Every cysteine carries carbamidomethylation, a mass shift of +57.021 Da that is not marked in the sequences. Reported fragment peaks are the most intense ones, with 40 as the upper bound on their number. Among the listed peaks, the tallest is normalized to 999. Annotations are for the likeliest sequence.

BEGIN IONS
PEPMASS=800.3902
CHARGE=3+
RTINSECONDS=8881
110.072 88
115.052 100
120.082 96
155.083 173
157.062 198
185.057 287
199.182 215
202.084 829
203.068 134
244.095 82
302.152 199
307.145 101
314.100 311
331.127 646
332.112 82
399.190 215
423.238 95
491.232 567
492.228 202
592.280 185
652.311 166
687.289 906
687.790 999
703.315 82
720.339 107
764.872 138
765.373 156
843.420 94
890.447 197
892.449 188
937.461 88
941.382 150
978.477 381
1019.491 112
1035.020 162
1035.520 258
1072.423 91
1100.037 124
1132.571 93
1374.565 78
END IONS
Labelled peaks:
* 307.145 = y2
* 491.232 = y4
* 592.280 = y5
* 720.339 = y6
* 890.447 = y8
* 1019.491 = y9
* 1132.571 = y10
* 764.872 = y13(2+)
* 892.449 = y16(2+)
* 978.477 = y18(2+)
* 1035.020 = y19(2+)
* 202.084 = b2
* 331.127 = b3
* 703.315 = y6-NH3
* 185.057 = b2-NH3
* 314.100 = b3-NH3
* 244.095 = int. NE
* 110.072 = imm(H)
* 765.373 = y13(2+)+i
* 1035.520 = y19(2+)+i
Likeliest peptide: SNELGDVGVHCVLQ[+0.9840]GLQTPSCK
Estimated confidence: 99%
Monoisotopic mass: 2398.1257 Da
Precursor error: +9.6 ppm
Explained intensity: 53%
Bonds covered: 12 of 21
Stretches of unproven order: S1-N2, G5-D6, V7-V9, H10-V12, G15-L16, P19-S20, C21-K22

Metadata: The sample material stems from Homo sapiens. The sample: method: Q Exactive, LC-MS/MS. Cleaved with trypsin. For these spectra the fragmentation method was HCD.